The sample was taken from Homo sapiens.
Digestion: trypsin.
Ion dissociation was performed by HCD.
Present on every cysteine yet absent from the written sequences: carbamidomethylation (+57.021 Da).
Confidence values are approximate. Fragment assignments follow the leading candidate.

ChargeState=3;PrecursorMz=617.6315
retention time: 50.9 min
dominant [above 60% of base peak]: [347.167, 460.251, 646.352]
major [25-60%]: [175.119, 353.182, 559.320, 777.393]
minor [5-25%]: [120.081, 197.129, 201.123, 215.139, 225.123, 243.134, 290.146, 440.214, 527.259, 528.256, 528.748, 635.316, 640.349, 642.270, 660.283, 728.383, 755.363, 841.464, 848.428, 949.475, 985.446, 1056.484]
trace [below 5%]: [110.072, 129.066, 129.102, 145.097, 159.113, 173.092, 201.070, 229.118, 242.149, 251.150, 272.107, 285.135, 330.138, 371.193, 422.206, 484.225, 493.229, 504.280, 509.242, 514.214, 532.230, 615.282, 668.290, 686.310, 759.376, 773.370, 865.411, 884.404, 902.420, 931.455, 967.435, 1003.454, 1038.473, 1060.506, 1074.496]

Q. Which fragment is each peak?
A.
175.119  y1 +R
290.146  y2 +D
347.167  y3 +G
460.251  y4 +I
559.320  y5 +V
646.352  y6 +S
777.393  y7 +M
848.428  y8 +A
949.475  y9 +T
243.134  b2 +EI
371.193  b3 +Q
660.283  b6 +SSN[Deamidated]
773.370  b7 +L
1003.454  b9 +ET
1074.496  b10 +A
330.138  y3-17
759.376  y7-18
1060.506  y10-18
225.123  b2-18
353.182  b3-18
440.214  b4-18
642.270  b6-18
755.363  b7-18
884.404  b8-18
985.446  b9-18
1056.484  b10-18
215.139  a2
145.097  int TA-28
173.092  int TA
201.123  int N[Deamidated]L-28
229.118  int N[Deamidated]L
242.149  int IQ

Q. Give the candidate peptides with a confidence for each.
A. EIQSSN[Deamidated]LETAMSVIGDR
Posterior probability: 0.99